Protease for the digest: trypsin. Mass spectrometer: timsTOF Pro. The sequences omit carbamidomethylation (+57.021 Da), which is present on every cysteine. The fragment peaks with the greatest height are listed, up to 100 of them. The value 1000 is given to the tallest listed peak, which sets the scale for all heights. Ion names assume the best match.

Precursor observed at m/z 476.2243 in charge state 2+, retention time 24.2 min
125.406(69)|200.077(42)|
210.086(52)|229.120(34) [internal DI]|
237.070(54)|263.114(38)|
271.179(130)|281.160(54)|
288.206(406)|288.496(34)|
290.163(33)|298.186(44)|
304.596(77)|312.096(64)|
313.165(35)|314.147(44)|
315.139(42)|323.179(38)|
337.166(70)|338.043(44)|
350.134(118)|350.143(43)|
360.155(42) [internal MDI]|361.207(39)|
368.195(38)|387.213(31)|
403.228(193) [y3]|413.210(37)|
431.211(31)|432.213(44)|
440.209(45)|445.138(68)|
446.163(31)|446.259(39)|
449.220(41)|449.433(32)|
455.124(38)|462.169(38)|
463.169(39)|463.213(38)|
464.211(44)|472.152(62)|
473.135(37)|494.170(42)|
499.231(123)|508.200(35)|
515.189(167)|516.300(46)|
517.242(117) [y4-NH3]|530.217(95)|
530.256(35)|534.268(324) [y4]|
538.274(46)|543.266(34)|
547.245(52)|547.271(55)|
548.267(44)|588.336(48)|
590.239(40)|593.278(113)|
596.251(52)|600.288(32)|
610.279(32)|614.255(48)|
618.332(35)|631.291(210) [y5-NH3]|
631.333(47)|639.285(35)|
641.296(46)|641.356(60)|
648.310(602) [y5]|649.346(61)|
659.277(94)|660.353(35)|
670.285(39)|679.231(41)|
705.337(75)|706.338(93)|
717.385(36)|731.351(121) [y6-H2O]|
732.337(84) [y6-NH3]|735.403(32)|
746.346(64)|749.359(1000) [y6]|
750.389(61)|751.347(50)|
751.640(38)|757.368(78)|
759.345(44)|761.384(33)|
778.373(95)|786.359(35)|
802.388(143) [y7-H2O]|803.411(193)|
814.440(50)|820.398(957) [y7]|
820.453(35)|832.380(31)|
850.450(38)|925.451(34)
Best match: MATNMDIR
Confidence in the match: 99%
Next best: none found
Modifications: none | Molecular formula: C37H66N12O13S2 | Error: +2.8 ppm | Bond coverage: 5 of 7 | Precursor neutral mass: 950.434 Da